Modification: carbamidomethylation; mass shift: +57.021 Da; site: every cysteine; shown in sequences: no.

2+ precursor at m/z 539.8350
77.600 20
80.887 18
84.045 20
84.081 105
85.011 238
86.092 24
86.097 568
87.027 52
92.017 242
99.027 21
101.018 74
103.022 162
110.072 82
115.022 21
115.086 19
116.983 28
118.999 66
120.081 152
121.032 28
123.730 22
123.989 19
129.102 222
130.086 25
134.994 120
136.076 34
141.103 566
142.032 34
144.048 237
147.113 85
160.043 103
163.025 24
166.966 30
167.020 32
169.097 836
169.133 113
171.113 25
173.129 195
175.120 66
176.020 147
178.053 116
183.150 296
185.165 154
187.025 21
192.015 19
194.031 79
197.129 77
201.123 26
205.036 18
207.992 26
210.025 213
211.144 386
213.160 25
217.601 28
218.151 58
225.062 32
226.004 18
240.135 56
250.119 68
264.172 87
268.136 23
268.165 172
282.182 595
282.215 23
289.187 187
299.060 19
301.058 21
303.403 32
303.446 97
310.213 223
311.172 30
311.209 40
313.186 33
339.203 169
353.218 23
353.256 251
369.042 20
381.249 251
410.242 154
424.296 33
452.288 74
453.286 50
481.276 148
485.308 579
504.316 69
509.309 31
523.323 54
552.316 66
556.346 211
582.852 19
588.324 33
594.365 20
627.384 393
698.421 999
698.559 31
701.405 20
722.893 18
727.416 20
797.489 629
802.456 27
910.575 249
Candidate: APLVAAAPVAAK
Match confidence: 99%
Chemical formula: C50H87N13O13
Theoretical neutral mass: 1077.6546 Da
Cleavages seen: 10 of 11
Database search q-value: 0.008
Ion assignments: 698.421 [y8]; 169.097 [b2]; 797.489 [y9]; 282.182 [b3]; 485.308 [y5]; 86.097 [imm L/I]; 141.103 [a2]; 627.384 [y7]; 211.144 [PL internal]; 183.150 [PL-CO internal]; 353.256 [a4]; 381.249 [b4]; 910.575 [y10]; 310.213 [PLV internal]; 129.102 [y1-H2O]; 556.346 [y6]; 289.187 [y3]; 268.165 [APV internal]; 339.203 [AAPV internal]; 185.165 [LV-CO internal]; 169.133 [PV-CO internal]; 84.081 [imm K-NH3]; 264.172 [b3-H2O]; 147.113 [y1]; 197.129 [PV internal]; 452.288 [b5]; 504.316 [y11++]; 218.151 [y2]; 240.135 [AAP internal]; 523.323 [b6]; 424.296 [a5]; 313.186 [VAAA internal]; 311.172 [AAAP internal]; 201.123 [y2-NH3]; 213.160 [LV internal]; 130.086 [y1-NH3]; 171.113 [VA internal]; 594.365 [b7]

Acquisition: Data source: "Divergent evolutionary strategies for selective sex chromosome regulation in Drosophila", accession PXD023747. Sample origin: Drosophila virilis. FLAG pull-down; on-bead trypsin digestion, reduction, alkylation, desalting; Ultimate 3000 nanoLC, 15 cm ReproSil C18-AQ column, 50-min acetonitrile gradient; Q Exactive HF, data-dependent top-10 acquisition, label-free. Conditions of this sample: treatment: FLAG pull-down of MSL2vir-FLAG; extract: anti-FLAG affinity purification, on-bead tryptic digest. enzyme=trypsin. Instrument and fragmentation method: Q Exactive HF, HCD.